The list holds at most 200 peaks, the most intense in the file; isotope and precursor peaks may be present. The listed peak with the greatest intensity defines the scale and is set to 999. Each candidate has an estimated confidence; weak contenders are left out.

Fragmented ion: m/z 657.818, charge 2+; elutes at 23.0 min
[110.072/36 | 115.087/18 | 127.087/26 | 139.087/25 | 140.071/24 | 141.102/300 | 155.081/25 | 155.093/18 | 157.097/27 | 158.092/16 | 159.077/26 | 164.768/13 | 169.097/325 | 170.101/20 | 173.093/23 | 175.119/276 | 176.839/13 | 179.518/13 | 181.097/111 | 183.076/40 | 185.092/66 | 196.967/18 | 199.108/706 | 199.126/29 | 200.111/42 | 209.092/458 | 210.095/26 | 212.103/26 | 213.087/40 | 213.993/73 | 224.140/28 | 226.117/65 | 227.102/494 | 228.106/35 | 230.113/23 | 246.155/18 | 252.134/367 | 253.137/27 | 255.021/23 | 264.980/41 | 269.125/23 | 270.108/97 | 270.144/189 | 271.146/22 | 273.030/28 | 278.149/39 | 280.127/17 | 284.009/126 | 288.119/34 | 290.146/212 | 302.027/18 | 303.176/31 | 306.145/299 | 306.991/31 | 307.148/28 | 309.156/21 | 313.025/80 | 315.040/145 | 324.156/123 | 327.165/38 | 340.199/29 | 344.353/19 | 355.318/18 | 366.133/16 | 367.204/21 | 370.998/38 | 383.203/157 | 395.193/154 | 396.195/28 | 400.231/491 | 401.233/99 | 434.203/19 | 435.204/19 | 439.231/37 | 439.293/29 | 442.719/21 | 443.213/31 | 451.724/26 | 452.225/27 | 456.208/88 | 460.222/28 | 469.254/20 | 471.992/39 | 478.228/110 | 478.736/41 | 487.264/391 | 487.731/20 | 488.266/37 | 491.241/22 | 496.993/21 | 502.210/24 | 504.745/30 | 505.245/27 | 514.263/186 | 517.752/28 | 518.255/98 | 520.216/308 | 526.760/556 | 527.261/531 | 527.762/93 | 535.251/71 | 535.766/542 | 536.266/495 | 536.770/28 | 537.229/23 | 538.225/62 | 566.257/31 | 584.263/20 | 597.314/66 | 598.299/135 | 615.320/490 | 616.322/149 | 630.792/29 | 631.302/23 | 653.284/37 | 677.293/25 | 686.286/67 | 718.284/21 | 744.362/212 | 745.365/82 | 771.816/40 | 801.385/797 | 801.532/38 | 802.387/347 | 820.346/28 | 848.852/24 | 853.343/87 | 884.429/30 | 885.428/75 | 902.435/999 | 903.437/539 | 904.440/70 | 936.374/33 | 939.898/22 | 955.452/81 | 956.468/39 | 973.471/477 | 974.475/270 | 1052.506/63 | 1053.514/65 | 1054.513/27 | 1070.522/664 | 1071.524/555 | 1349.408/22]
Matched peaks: y9 902.44; y8 801.39; internal-TP 199.11; y11 1070.52; y11-H2O++ 526.76; y11 isotope 1071.52; y11++ 535.77; y9 isotope 903.44; y11-H2O++ isotope 527.26; y11++ isotope 536.27; b2-H2O 227.10; y4 400.23; y6 615.32; y10 973.47; y5 487.26; internal-TPA-H2O 252.13; y8 isotope 802.39; internal-PA 169.10; internal-PA-CO 141.10; y1 175.12; y10 isotope 974.48; y7 744.36; internal-TPA 270.14; y4-NH3 383.20; b4-H2O 395.19; y6 isotope 616.32; y6-NH3 598.30; b3-H2O 324.16; internal-TP-H2O 181.10; y4 isotope 401.23; internal-TGE-H2O 270.11; y11-H2O++ 2nd isotope 527.76; internal-PATGE 456.21; y7 isotope 745.37; y10-H2O 955.45; y9 2nd isotope 904.44; internal-SP 185.09; y6-H2O 597.31; internal-PGA 226.12; y11-H2O isotope 1053.51; y11-H2O 1052.51; internal-TP isotope 200.11; internal-PATG 327.17; y5 isotope 488.27; b2-H2O isotope 228.11; internal-TGE 288.12; y3 303.18; y9-H2O 884.43; y11++ 2nd isotope 536.77; b4-H2O isotope 396.20; internal-TPA-H2O isotope 253.14; y9++ isotope 452.23; y11-H2O 2nd isotope 1054.51; internal-SP-CO 157.10; internal-PG-CO 127.09; internal-TG 159.08; y9++ 451.72; internal-ATG-H2O 212.10; internal-PG 155.08; internal-AT 173.09; internal-ATG 230.11; internal-TPA isotope 271.15; y9-H2O++ 442.72; internal-PA isotope 170.10; y5-H2O 469.25; y2 246.16; y1-NH3 158.09
Peptide: [Acetyl]-TTPATGEQSPGAR (confident)
Modifications: acetylation on the N-terminus
Matched intensity: 77%
Bond coverage: 11 of 12

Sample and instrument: The biological material was derived from Homo sapiens. Proteolytic enzyme: trypsin. Fragmented using HCD.